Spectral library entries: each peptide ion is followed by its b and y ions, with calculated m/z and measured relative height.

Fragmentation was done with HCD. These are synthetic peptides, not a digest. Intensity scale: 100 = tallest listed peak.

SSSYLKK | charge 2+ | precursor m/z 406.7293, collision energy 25
147.113|16 <y1>, 175.071|38 <b2>, 262.103|2 <b3>, 275.208|12 <y2>, 319.697|18 <y5++>, 363.213|32 <y6++>, 388.292|12 <y3>, 425.167|3 <b4>
538.251|3 <b5>, 551.355|25 <y4>, 638.387|100 <y5>, 725.419|25 <y6>

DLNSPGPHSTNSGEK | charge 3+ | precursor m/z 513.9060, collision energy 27
147.113|2 <y1>, 229.118|18 <b2>, 343.161|4 <b3>, 430.193|4 <b4>, 478.725|4 <y9++>, 507.236|9 <y10++>, 555.762|70 <y11++>, 599.278|40 <y12++>
635.299|2 <y6>, 656.300|100 <y13++>, 722.332|3 <y7>, 956.443|2 <y9>, 1013.465|2 <y10>, 1110.517|3 <y11>

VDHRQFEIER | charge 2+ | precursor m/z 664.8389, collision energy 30
175.119|6 <y1>, 417.246|2 <y3>, 557.791|100 <y8++>, 636.321|3 <b5>, 821.415|2 <y6>, 912.432|2 <b7>, 1154.559|3 <b9>

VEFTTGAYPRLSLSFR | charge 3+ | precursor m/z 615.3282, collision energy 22
229.118|36 <b2>, 376.187|5 <b3>, 477.234|3 <b4>, 488.290|2 <y8++>, 569.822|4 <y9++>, 605.341|3 <y10++>, 609.336|10 <y5>, 633.851|17 <y11++>
684.375|19 <y12++>, 734.899|26 <y13++>, 808.433|100 <y14++>, 872.954|12 <y15++>

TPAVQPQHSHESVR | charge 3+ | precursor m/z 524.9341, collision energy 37
175.119|16 <y1>, 199.108|24 <b2>, 270.145|25 <b3>, 274.187|2 <y2>, 314.164|6 <y5++>, 357.680|7 <y6++>, 361.219|15 <y3>, 369.213|5 <b4>
426.210|22 <y7++>, 490.262|15 <y4>, 497.272|3 <b5>, 538.765|100 <y9++>, 602.794|2 <y10++>, 627.321|27 <y5>, 652.329|15 <y11++>, 687.847|30 <y12++>
714.353|44 <y6>, 736.374|4 <y13++>, 851.412|41 <y7>, 979.470|13 <y8>, 1076.523|73 <y9>, 1204.582|3 <y10>

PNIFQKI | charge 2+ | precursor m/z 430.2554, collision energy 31
132.102|18 <y1>, 212.103|100 <b2>, 260.197|50 <y2>, 325.187|46 <b3>, 364.708|6 <b6++>, 388.255|12 <y3>, 472.255|15 <b4>, 535.324|29 <y4>
600.314|7 <b5>, 648.408|16 <y5>, 728.409|5 <b6>, 762.451|24 <y6>

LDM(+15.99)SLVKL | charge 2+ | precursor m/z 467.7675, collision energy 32
132.102|45 <y1>, 229.118|37 <b2>, 260.197|100 <y2>, 353.712|3 <y6++>, 359.265|30 <y3>, 376.154|16 <b3>, 402.220|4 <b7++>, 411.225|13 <y7++>
463.186|31 <b4>, 472.349|10 <y4>, 559.381|25 <y5>, 576.270|11 <b5>, 706.417|37 <y6>, 803.433|12 <b7>, 821.444|85 <y7>

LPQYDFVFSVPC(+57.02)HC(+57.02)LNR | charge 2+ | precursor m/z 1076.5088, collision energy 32
175.119|8 <y1>, 211.144|7 <b2>, 289.162|2 <y2>, 339.203|7 <b3>, 402.246|1 <y3>, 502.266|4 <b4>, 562.277|8 <y4>, 617.293|15 <b5>
699.336|6 <y5>, 764.361|6 <b6>, 859.366|4 <y6>, 863.430|5 <b7>, 956.419|100 <y7>, 1019.967|5 <y16++>, 1055.487|13 <y8>, 1142.519|30 <y9>
1289.588|44 <y10>, 1388.656|21 <y11>, 1535.725|11 <y12>, 1650.752|9 <y13>, 1813.815|6 <y14>

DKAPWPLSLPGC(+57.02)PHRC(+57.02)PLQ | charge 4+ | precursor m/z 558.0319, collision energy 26
147.076|16 <y1>, 244.129|4 <b2>, 260.160|2 <y2>, 299.653|7 <b5++>, 315.166|2 <b3>, 348.179|24 <b6++>, 357.213|3 <y3>, 404.721|6 <b7++>
407.859|11 <y10+++>, 412.219|3 <b4>, 448.237|5 <b8++>, 454.232|1 <y7++>, 504.779|2 <b9++>, 517.244|2 <y4>, 534.247|1 <y8++>, 544.610|22 <y14+++>
553.306|4 <b10++>, 562.758|3 <y9++>, 598.298|31 <b5>, 611.284|100 <y10++>, 667.826|11 <y11++>, 673.345|2 <y5>, 695.351|3 <b6>, 711.342|54 <y12++>
767.885|14 <y13++>, 808.435|3 <b7>, 816.411|13 <y14++>, 895.467|5 <b8>, 907.457|4 <y7>, 1008.551|1 <b9>